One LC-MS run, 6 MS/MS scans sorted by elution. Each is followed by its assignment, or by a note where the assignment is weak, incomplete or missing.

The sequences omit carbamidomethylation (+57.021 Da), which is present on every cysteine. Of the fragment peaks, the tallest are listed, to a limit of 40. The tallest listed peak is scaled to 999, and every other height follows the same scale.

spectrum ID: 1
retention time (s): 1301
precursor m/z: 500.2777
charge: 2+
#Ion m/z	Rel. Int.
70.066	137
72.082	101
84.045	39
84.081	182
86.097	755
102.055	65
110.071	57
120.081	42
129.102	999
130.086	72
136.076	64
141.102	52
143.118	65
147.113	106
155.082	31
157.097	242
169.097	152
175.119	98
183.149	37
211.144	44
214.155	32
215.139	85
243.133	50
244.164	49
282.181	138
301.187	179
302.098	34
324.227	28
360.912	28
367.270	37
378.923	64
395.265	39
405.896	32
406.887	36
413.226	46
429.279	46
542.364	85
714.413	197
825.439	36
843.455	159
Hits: {"[+43.0058]-LEGDLKGPK": 0.50, "[+43.0058]-IEGDLKGPK": 0.50}
Fragment ions (top candidate): 129.102 is a1 | 86.097 is imm(L/I) | 157.097 is b1 | 714.413 is y7 | 84.081 is imm(K-NH3) | 301.187 is y3 | 843.455 is y8 | 70.066 is imm(P) | 147.113 is y1 | 542.364 is y5 | 130.086 is y1-NH3 | 102.055 is imm(E) | 244.164 is y2 | 413.226 is y8-H2O^2 | 429.279 is y4 | 84.045 is imm(E-H2O) | 825.439 is y8-H2O | 302.098 is internal EGD | 155.082 is internal GP

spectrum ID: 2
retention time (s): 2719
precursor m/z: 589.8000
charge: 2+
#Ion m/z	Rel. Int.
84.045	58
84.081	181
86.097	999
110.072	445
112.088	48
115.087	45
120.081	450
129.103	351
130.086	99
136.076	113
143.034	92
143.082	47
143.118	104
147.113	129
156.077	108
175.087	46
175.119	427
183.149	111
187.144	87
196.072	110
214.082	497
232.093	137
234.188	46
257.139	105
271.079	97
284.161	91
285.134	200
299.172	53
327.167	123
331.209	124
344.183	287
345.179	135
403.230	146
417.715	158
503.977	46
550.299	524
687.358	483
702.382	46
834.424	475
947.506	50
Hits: {"[+43.0058]-STLFHFVER": 0.99}
Fragment ions: 86.097 is imm(L/I) | 550.299 is y4 | 214.082 is b2-H2O | 687.358 is y5 | 834.424 is y6 | 120.081 is imm(F) | 110.072 is imm(H) | 175.119 is y1 | 344.183 is y5^2 | 285.134 is internal FH | 417.715 is y6^2 | 403.230 is y3 | 232.093 is b2 | 345.179 is b3 | 327.167 is b3-H2O | 257.139 is internal FH-CO | 84.045 is imm(E-H2O) | 947.506 is y7 | 112.088 is imm(R-NH3)

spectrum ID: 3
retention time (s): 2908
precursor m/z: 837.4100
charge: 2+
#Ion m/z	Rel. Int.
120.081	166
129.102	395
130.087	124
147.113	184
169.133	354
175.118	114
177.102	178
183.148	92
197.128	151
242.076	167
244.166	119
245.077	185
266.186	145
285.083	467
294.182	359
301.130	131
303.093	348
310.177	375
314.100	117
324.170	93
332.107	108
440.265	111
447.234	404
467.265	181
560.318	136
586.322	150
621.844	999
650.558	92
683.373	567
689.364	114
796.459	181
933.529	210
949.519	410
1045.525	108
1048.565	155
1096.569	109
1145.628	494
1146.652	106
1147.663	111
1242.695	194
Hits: {"[+43.0058]-GSDEPPVFLEIHYK": 0.99}
Fragment ions: 621.844 is y10^2 | 683.373 is internal PPVFLE | 1145.628 is y9 | 285.083 is b3-H2O | 949.519 is y7 | 447.234 is y3 | 129.102 is y1-H2O | 310.177 is y2 | 294.182 is internal PPV | 169.133 is internal PV-CO | 303.093 is b3 | 1242.695 is y10 | 245.077 is internal DE | 147.113 is y1 | 120.081 is imm(F) | 1048.565 is y8 | 197.128 is internal PV | 586.322 is internal PVFLE | 560.318 is y4 | 301.130 is internal HY | 130.087 is y1-NH3 | 314.100 is internal SDE-H2O | 689.364 is y5 | 332.107 is internal SDE

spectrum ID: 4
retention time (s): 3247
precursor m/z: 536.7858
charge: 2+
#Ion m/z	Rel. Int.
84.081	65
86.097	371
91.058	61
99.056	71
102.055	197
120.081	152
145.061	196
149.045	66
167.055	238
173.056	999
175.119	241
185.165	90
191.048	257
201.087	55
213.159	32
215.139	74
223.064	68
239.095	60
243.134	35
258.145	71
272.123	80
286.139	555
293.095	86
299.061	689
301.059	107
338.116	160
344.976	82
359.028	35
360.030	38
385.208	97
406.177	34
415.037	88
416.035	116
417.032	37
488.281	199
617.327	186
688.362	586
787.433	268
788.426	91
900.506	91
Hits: {"[+43.0058]-ELVAEALER": 0.99}
Fragment ions: 173.056 is b1 | 688.362 is y6 | 286.139 is b2 | 86.097 is imm(L/I) | 787.433 is y7 | 175.119 is y1 | 488.281 is y4 | 102.055 is imm(E) | 145.061 is a1 | 617.327 is y5 | 385.208 is b3 | 900.506 is y8 | 185.165 is internal LV-CO | 272.123 is internal AEA | 215.139 is internal LE-CO | 258.145 is a2 | 201.087 is internal AE | 243.134 is internal LE | 213.159 is internal LV

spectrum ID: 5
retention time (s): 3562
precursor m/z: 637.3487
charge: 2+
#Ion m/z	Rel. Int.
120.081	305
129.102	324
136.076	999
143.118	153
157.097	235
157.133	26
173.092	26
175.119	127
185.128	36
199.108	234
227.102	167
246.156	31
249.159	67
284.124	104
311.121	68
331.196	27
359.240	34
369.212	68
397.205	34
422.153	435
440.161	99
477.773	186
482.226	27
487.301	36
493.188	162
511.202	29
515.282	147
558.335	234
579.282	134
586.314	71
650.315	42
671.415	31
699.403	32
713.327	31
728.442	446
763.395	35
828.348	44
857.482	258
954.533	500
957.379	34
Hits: {"[+43.0058]-LYPEGLAQLAR": 0.99}
Fragment ions: 136.076 is imm(Y) | 954.533 is y9 | 728.442 is y7 | 129.102 is a1 | 857.482 is y8 | 157.097 is b1 | 199.108 is internal PE-CO | 558.335 is y5 | 477.773 is y9^2 | 227.102 is internal PE | 175.119 is y1 | 284.124 is internal PEG | 487.301 is y4 | 185.128 is internal LA | 397.205 is internal PEGL | 359.240 is y3 | 671.415 is y6 | 246.156 is y2 | 157.133 is internal LA-CO

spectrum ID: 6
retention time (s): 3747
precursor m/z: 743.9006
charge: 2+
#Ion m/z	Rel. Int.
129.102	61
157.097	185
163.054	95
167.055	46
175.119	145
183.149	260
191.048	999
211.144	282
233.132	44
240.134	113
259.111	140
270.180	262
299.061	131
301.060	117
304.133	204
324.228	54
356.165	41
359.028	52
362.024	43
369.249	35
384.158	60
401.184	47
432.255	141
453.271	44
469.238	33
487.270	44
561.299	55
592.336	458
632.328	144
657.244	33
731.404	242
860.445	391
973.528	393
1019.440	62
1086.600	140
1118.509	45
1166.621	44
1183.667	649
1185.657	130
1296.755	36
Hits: {"[+43.0058]-M[+15.9949]LPLLEVAEKER": 0.99}
Fragment ions: 191.048 is b1 | 1183.667 is y10 | 592.336 is y10^2 | 973.528 is y8 | 860.445 is y7 | 211.144 is internal LP | 183.149 is internal LP-CO | 731.404 is y6 | 304.133 is b2 | 175.119 is y1 | 432.255 is y3 | 240.134 is b2-CH4SO | 163.054 is a1 | 561.299 is y4 | 324.228 is internal LPL | 401.184 is b3 | 487.270 is y8^2 | 1166.621 is b10-NH3 | 453.271 is internal PLLE | 1296.755 is y11

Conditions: Organism of origin: Homo sapiens. Sample details: material: lung tissue; clinical group: adjacent non-tumor lung; method: label-free LC-MS/MS, Q Exactive, basic reversed-phase fractionation; fraction: bRPLC fraction 01. The peptides result from digestion with trypsin. For these spectra the fragmentation method was HCD.